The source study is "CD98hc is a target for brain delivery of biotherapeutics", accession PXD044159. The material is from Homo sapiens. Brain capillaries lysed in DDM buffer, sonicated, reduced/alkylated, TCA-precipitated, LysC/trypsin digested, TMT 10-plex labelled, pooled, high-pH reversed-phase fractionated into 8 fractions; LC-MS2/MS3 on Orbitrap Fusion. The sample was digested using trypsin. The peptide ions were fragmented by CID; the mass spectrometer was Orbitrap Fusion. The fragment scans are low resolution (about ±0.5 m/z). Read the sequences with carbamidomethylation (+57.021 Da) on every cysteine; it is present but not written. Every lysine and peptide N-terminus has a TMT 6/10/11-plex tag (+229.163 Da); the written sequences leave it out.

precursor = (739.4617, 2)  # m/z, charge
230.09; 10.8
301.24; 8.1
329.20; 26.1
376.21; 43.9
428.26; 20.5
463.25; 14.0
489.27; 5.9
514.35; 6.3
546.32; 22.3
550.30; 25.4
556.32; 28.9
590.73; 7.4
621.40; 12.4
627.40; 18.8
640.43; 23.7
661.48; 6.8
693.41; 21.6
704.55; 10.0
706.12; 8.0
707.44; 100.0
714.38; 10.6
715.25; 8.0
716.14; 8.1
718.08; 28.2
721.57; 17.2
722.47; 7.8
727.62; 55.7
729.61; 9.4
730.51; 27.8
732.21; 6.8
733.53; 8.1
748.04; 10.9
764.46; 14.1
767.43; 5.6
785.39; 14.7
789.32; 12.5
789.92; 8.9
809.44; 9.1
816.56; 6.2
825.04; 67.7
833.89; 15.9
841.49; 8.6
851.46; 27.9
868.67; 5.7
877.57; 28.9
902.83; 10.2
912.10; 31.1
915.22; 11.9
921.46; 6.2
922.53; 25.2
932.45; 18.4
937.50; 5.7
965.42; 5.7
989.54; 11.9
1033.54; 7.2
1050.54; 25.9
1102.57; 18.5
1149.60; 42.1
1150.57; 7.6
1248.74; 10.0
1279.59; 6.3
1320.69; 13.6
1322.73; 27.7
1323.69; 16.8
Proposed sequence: VVQASAFGIK 99%
PTMs: only the fixed ones
Elemental formula: C63[13C]8H118N14[15N]2O17
Calculated mass: 1476.9070 Da
Error: +1.3 ppm
Explained intensity: 40%
Cleavages seen: 9 of 9
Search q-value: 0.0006
From protein: Vascular endothelial growth factor receptor 1 (FLT1, P17948)
Measured neutral mass: 1476.909 Da
Residues the ladder does not order: none
Assigned peaks: [(376.21, "y1"), (1149.60, "y9"), (556.32, "b3"), (851.46, "y6"), (730.51, "p-H2O++"), (329.20, "b1"), (1050.54, "y8"), (922.53, "y7"), (546.32, "y3"), (693.41, "y4"), (428.26, "b2"), (627.40, "b4"), (1102.57, "b9"), (932.45, "b7"), (785.39, "b6"), (764.46, "y5"), (989.54, "b8"), (714.38, "b5"), (301.24, "a1"), (1150.57, "y9 13C"), (1033.54, "y8-NH3"), (489.27, "y2"), (767.43, "b6-H2O")]